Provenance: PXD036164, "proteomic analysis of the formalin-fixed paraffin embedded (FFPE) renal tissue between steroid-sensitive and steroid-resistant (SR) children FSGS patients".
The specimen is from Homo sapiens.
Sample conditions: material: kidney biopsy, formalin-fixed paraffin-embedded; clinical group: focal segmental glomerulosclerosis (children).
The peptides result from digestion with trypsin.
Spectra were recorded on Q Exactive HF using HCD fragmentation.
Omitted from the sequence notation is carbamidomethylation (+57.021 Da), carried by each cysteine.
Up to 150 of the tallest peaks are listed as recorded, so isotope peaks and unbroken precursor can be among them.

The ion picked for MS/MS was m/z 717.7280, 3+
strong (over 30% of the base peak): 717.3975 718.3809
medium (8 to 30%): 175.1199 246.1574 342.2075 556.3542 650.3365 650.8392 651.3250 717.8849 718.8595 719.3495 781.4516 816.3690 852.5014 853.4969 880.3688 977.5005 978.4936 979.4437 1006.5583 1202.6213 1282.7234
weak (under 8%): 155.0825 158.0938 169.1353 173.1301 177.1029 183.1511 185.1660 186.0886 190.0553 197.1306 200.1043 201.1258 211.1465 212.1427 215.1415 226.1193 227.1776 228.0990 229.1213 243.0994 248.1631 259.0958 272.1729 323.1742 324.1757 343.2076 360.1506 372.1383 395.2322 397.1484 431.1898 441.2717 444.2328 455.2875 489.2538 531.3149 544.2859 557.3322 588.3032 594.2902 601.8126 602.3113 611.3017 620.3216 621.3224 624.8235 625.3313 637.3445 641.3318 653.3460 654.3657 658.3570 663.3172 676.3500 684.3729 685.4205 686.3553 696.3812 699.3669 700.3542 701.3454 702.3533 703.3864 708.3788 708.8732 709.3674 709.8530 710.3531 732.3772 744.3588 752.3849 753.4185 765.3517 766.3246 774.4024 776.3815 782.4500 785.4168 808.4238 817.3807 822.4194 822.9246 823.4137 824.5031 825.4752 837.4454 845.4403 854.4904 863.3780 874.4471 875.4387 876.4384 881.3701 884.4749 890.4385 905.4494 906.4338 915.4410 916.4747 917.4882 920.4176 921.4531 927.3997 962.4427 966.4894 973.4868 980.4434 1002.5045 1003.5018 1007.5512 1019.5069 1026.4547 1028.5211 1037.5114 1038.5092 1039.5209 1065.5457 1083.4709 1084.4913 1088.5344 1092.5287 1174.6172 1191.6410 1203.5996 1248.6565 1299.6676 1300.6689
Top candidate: VK[Methyl]ATAAPAGAPPQPQDLEFTK
Match confidence: 35%
Precursor neutral mass: 2150.162 Da
Labelled peaks:
- y11^2, 650.3365
- b10, 852.5014
- y11^2 isotope, 650.8392
- y8, 977.5005
- b6, 556.3542
- y10, 1202.6213
- a10, 824.5031
- internal PAG, 226.1193
- internal PPQ, 323.1742
- internal PPQPQD, 663.3172
- y11, 1299.6676
- y8^2, 489.2538
- y2, 248.1631
- internal AGA, 200.1043
- y3, 395.2322
- y10^2 isotope, 602.3113
- y11 isotope, 1300.6689
- y9-NH3, 1088.5344
- y11-H2O^2, 641.3318
- y10^2, 601.8126
- y6, 752.3849